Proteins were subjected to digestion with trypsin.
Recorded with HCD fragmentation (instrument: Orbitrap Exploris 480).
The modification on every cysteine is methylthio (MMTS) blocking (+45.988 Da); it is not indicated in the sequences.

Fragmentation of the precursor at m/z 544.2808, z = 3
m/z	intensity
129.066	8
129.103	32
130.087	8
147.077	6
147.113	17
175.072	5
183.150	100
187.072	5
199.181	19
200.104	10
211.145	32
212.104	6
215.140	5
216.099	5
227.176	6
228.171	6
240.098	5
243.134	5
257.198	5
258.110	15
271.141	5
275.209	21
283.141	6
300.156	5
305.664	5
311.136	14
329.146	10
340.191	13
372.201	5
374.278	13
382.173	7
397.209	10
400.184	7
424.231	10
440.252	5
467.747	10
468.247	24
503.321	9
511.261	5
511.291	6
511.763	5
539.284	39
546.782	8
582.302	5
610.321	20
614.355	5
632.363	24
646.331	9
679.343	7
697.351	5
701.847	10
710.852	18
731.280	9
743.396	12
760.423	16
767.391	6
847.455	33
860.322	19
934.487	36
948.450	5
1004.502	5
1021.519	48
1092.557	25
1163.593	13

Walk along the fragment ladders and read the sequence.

From precursor m/z 544.2808 and charge 3+, the neutral mass comes to 1629.821 Da.

y ions, from the C-terminus, starting at water plus a proton (19.018):
y1 147.113: +128.095 = K
y2 275.209: +128.096 = K
y3 374.278: +99.069 = V
y4 503.321: +129.043 = E
y5 632.363: +129.042 = E
y6 760.423: +128.060 = Q
y7 847.455: +87.032 = S
y8 934.487: +87.032 = S
y9 1021.519: +87.032 = S
y10 1092.557: +71.038 = A
y11 1163.593: +71.036 = A
From the end of the y ladder to the whole peptide (MH+): 467.23 = unidentified residues

b ladder, read from the N-terminal end, beginning with a proton (1.007):
b2 211.145: +210.138 = possibly L/I + P
b3 340.191: +129.046 = E
b4 397.209: +57.018 = G
b5 468.247: +71.038 = A
b6 539.284: +71.037 = A
b7 610.321: +71.037 = A
b8 697.351: +87.030 = S

Sequence with mass gaps: (210.138 Da)EGAAASSSQEEVKK.

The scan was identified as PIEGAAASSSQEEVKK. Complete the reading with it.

The gap of 210.138 is PI, calculated 210.137.
The peptide's calculated mass is 1629.821 Da.

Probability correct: 99%
Peak annotations: 147.113: y1 +K | 275.209: y2 +K | 374.278: y3 +V | 503.321: y4 +E | 632.363: y5 +E | 760.423: y6 +Q | 847.455: y7 +S | 424.231: y7++ | 934.487: y8 +S | 467.747: y8++ | 1021.519: y9 +S | 511.261: y9++ | 1092.557: y10 +A | 546.782: y10++ | 1163.593: y11 +A | 582.302: y11++ | 646.331: y13++ +GA | 710.852: y14++ +E | 767.391: y15++ +I | 211.145: b2 +PI | 340.191: b3 +E | 397.209: b4 +G | 468.247: b5 +A | 539.284: b6 +A | 610.321: b7 +A | 697.351: b8 +S | 129.103: y1-H2O | 130.087: y1-NH3 | 257.198: y2-H2O | 614.355: y5-H2O | 743.396: y6-NH3 | 372.201: y6-NH3++ | 1004.502: y9-NH3 | 701.847: y14-H2O++ | 679.343: b8-H2O | 183.150: a2 | 440.252: a5 | 511.291: a6 | 129.066: internal-GA | 147.077: internal-SS-CO | 175.072: internal-SS | 187.072: internal-EG | 200.104: internal-GAA | 215.140: internal-IE-CO | 216.099: internal-SQ | 228.171: internal-VK | 240.098: internal-QE-H2O | 243.134: internal-IE | 258.110: internal-QE | 271.141: internal-GAAA | 300.156: internal-IEG | 329.146: internal-EGAA | 511.763: y9++ isotope